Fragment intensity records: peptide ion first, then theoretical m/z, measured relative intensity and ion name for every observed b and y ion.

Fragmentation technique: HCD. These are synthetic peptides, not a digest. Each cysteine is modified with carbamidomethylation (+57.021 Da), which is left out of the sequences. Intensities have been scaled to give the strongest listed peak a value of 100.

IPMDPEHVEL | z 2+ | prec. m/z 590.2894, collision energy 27
132.1019 [1] y1
211.1441 [7] b2
261.1445 [3] y2
360.2129 [2] y3
410.6866 [10] b7 2+
457.2115 [6] b4
460.2207 [7] b8 2+
497.2718 [3] y4
524.7421 [24] b9 2+
533.7473 [100] y9 2+
683.3069 [2] b6
723.3672 [15] y6
820.3658 [7] b7
838.3941 [11] y7
919.4342 [7] b8
969.4346 [13] y8
1048.4768 [1] b9
1066.4874 [14] y9

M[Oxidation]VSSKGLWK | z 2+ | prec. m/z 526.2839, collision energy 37
147.1128 [48] y1
247.1111 [28] b2
333.1921 [50] y2
334.1431 [9] b3
359.7159 [2] y6 2+
360.1915 [10] b7 2+
403.2320 [9] y7 2+
446.2762 [12] y3
452.7662 [6] y8 2+
503.2976 [46] y4
549.2701 [2] b5
606.2916 [7] b6
718.4246 [22] y6
805.4567 [100] y7
904.5251 [13] y8

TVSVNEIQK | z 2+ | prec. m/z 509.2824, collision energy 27
147.1128 [2] y1
201.1234 [30] b2
275.1714 [4] y2
288.1554 [3] b3
388.2554 [3] y3
458.7585 [1] y8 2+
517.2980 [1] y4
631.3409 [11] y5
730.4094 [7] y6
817.4414 [100] y7
916.5098 [1] y8

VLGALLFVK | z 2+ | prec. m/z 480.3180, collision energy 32
147.1128 [6] y1
213.1598 [21] b2
246.1812 [8] y2
270.1812 [5] b3
341.2183 [2] b4
374.2418 [3] y7 2+
393.2496 [21] y3
430.7838 [1] y8 2+
454.3024 [3] b5
506.3337 [11] y4
619.4178 [8] y5
690.4549 [6] y6
747.4763 [100] y7
860.5604 [22] y8

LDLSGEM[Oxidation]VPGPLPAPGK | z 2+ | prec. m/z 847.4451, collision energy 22
147.1128 [2] y1
229.1183 [2] b2
301.1870 [50] y3
342.2024 [4] b3
372.2242 [2] y4
429.2344 [6] b4
469.2769 [47] y5
615.2985 [6] b6
676.8476 [10] y14 2+
679.4138 [3] y7
733.3896 [16] y15 2+
736.4352 [4] y8
762.3339 [9] b7
790.9031 [2] y16 2+
833.4880 [100] y9
861.4022 [47] b8
932.5564 [9] y10
958.4550 [2] b9
1079.5918 [8] y11
1208.6344 [3] y12
1225.6133 [17] b12
1265.6559 [9] y13
1352.6879 [4] y14
1393.7031 [17] b14

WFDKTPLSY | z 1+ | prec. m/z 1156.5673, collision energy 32
182.0812 [2] y1
269.1132 [11] y2
334.1550 [22] b2
382.1973 [4] y3
449.1819 [24] b3
479.2500 [28] y4
577.2769 [29] b4
580.2977 [13] y5
678.3246 [100] b5
708.3926 [5] y6
775.3774 [3] b6
823.4196 [3] y7
888.4614 [4] b7
970.4880 [2] y8
975.4935 [2] b8

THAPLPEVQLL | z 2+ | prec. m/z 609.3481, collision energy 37
132.1019 [20] y1
239.1139 [37] b2
245.1860 [28] y2
309.1739 [10] b6 2+
310.1510 [57] b3
373.2445 [2] y3
373.6952 [16] b7 2+
407.2037 [2] b4
423.2294 [9] b8 2+
520.2878 [78] b5
617.3406 [5] b6
698.4083 [3] y6
746.3832 [100] b7
845.4516 [39] b8
973.5101 [39] b9
1086.5942 [2] b10

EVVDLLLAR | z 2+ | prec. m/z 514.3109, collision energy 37
175.1190 [28] y1
229.1183 [36] b2
246.1561 [19] y2
328.1867 [14] b3
359.2401 [42] y3
443.2137 [2] b4
472.3242 [59] y4
585.4083 [76] y5
700.4352 [100] y6
799.5036 [74] y7
898.5720 [2] y8

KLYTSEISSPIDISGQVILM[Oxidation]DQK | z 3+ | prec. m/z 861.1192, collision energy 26
147.1128 [13] y1
275.1714 [15] y2
390.1983 [26] y3
405.2496 [5] b3
506.2973 [5] b4
537.2337 [36] y4
553.7900 [3] b10 2+
593.3293 [3] b5
650.3178 [77] y5
667.8455 [38] b12 2+
722.3719 [21] b6
724.3876 [15] b13 2+
763.4019 [100] y6
767.9036 [13] b14 2+
786.9187 [3] y14 2+
835.4560 [33] b7
860.4436 [10] b16 2+
862.4703 [74] y7
909.9778 [23] b17 2+
922.4880 [18] b8
966.5198 [3] b18 2+
990.5289 [13] y8
1009.5201 [59] b9
1047.5503 [64] y9
1134.5823 [56] y10
1219.6569 [26] b11
1247.6664 [5] y11
1334.6838 [49] b12
1362.6934 [15] y12
1447.7679 [13] b13
1534.7999 [5] b14

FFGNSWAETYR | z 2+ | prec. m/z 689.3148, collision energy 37
175.1190 [36] y1
295.1441 [24] b2
338.1823 [14] y2
352.1656 [9] b3
439.2299 [37] y3
568.2725 [28] y4
639.3097 [72] y5
825.3890 [46] y6
912.4210 [36] y7
1026.4640 [18] y8
1083.4854 [100] y9
1230.5538 [13] y10

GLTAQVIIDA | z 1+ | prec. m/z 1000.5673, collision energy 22
471.2562 [11] b5
530.3184 [4] y5
570.3246 [67] b6
658.3770 [6] y6
683.4086 [100] b7
729.4141 [3] y7
796.4927 [82] b8
911.5197 [37] b9

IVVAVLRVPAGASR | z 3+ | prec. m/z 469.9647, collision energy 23
213.1598 [17] b2
279.6534 [2] y6 2+
312.2282 [3] b3
376.2631 [2] b7 2+
383.2653 [1] b4
463.7802 [6] y9 2+
513.3143 [11] y10 2+
548.8329 [27] y11 2+
558.2994 [3] y6
598.3671 [100] y12 2+
647.9013 [10] y13 2+

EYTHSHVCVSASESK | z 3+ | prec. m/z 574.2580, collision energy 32
147.1128 [25] y1
234.1448 [83] y2
293.1132 [12] b2
363.1874 [7] y3
378.1590 [12] b6 2+
394.1609 [1] b3
427.6932 [7] b7 2+
434.1975 [8] y8 2+
450.2195 [26] y4
483.7317 [6] y9 2+
507.7085 [22] b8 2+
521.2566 [25] y5
552.2611 [11] y10 2+
557.2427 [8] b9 2+
595.7772 [32] y11 2+
600.7587 [9] b10 2+
608.2886 [100] y6
618.2518 [16] b5
636.2773 [3] b11 2+
664.3066 [35] y12 2+
679.7933 [4] b12 2+
707.3570 [60] y7
714.8304 [63] y13 2+
744.3146 [2] b13 2+
755.3107 [19] b6
796.3621 [7] y14 2+
854.3792 [9] b7
867.3876 [71] y8
966.4561 [18] y9
1014.4098 [3] b8
1103.5150 [9] y10
1113.4781 [3] b9
1190.5470 [11] y11
1200.5103 [2] b10

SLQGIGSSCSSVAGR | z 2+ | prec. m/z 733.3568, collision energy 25
201.1234 [7] b2
232.1404 [7] y2
303.1775 [9] y3
329.1819 [10] b3
386.2034 [23] b4
402.2459 [3] y4
489.2780 [3] y5
499.2875 [15] b5
556.3090 [3] b6
569.2695 [2] y12 2+
576.3100 [5] y6
633.2988 [36] y13 2+
643.3409 [3] b7
689.8408 [2] y14 2+
736.3406 [7] y7
823.3727 [15] y8
910.4047 [18] y9
967.4261 [100] y10
1080.5103 [10] y11
1137.5317 [39] y12
1163.5361 [2] b12
1234.5732 [2] b13
1265.5903 [4] y13